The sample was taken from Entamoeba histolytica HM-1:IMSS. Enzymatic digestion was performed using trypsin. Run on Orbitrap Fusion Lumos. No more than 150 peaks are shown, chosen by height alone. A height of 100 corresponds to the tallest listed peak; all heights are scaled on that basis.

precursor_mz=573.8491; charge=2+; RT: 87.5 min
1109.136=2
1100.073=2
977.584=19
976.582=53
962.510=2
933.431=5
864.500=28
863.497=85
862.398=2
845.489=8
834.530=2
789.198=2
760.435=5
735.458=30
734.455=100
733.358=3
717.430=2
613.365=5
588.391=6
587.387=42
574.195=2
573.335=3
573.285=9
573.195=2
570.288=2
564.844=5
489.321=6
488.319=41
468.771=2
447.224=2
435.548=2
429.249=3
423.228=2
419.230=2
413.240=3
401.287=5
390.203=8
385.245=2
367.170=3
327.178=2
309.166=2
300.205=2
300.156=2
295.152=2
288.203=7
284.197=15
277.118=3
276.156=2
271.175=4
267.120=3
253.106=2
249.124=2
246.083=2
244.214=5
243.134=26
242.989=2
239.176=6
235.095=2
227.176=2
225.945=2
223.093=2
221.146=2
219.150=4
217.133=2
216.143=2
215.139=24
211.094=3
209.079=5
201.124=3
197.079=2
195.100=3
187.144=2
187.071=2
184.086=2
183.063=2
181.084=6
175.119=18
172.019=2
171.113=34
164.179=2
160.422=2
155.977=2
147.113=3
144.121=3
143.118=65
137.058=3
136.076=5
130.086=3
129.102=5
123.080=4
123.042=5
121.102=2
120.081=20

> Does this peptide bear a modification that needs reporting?
None to report.

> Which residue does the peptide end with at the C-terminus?
Arginine, i.e. R.

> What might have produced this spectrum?
GILEFVSLIR (confident, 99%)

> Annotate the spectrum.
ion	m/z
immonium F	120.081
a2	143.118
a2 M+1	144.121
b2	171.113
y1	175.119
internal SL	201.124
internal LE-CO	215.139
internal LE-CO M+1	216.143
internal IL	227.176
internal LE	243.134
internal EF-CO	249.124
y2-NH3	271.175
internal EF	277.118
b3	284.197
y2	288.203
a4	385.245
internal LEF	390.203
y3	401.287
b4	413.240
y4	488.319
y4 M+1	489.321
parent-H2O^2	564.844
y5	587.387
y5 M+1	588.391
y6-NH3	717.430
y6	734.455
y6 M+1	735.458
y7-H2O	845.489
y7	863.497
y7 M+1	864.500
y8	976.582
y8 M+1	977.584
Probably co-isolated: STTDVATIAEYFFEK [z=3] - y1 147.113, y2 276.156, y4 570.288, y5 733.358, y6 862.398, y7 933.431